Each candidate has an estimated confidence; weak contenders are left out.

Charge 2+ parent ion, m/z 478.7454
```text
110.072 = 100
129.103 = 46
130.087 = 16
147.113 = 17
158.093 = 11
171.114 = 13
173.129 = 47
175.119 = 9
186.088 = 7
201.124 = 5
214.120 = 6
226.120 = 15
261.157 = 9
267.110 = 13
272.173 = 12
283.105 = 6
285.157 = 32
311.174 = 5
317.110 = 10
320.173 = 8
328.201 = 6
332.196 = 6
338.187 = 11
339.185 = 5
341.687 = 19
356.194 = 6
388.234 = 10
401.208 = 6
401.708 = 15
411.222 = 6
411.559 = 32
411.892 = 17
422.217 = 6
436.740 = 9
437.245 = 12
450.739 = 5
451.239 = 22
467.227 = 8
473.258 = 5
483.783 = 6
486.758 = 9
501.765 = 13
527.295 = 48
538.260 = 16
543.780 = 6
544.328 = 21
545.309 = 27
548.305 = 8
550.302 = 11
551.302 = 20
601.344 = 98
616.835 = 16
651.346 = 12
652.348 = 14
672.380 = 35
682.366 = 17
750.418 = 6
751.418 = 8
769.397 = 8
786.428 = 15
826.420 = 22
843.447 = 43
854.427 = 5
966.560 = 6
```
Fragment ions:
  158.093 y1-NH3
  175.119 y1
  272.173 y2
  317.110 b3
  527.295 y5
Proposed peptides:
- SDNLPASPR 0.90
Formula: C39H65N13O15
Calculated monoisotopic mass: 955.4723 Da
Share of listed intensity explained: 8%
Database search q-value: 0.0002
Precursor neutral mass: 955.476 Da
Residues the ladder does not order: S1-N3, P5-S7
Likely interfering peptide: SLHEALVHGGVANK, charge 3, m/z 477.93; its peaks: y1 147.113, b2 201.124, y2 261.157, y3 332.196, b4 467.227, b5 538.260, b6 651.346, y7 682.366, b7 750.418

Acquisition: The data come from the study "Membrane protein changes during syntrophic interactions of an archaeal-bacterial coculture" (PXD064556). Species listed for the study: Nitratidesulfovibrio vulgaris str. Hildenborough and Methanococcus maripaludis S2. Recorded for this sample: material: whole cells; medium: CCMA medium, anaerobic, 37 °C; time: stationary phase. Digestion was done with trypsin. Fragmentation by HCD; spectra measured on Orbitrap Exploris 480.